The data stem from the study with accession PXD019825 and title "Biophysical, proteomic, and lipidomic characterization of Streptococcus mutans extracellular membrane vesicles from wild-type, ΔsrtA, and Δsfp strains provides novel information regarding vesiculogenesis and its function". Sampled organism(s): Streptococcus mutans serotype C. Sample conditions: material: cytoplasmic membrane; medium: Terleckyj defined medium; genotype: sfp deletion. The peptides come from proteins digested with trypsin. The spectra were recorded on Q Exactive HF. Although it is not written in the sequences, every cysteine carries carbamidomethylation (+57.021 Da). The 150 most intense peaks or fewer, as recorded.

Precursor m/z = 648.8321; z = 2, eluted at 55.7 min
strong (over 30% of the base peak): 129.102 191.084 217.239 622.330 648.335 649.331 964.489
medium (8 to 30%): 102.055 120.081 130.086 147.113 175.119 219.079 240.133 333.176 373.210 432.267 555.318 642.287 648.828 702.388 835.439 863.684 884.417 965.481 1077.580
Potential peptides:
1) RAIDVFFDGEK, fairly confident
PTMs: none
Molecular formula: C59H89N15O18
Calculated monoisotopic mass: 1295.6510 Da
Precursor error: -1.0 ppm
Explained intensity: 41%
Bond coverage: 4 of 10
From protein: pyridoxal kinase (IGS65_008065, A0AAX1K207)
Protein positions: 181-191
Neutral mass: 1295.650 Da
Assignments:
m/z 147.113: y1 +K
m/z 333.176: y3 +GE
m/z 555.318: b5
m/z 702.388: b6 +F
m/z 964.489: b8 +FD
m/z 129.102: y1-H2O
m/z 130.086: y1-NH3
m/z 648.828: p(2+)
m/z 102.055: imm. E
m/z 120.081: imm. F
m/z 649.331: p(2+)+i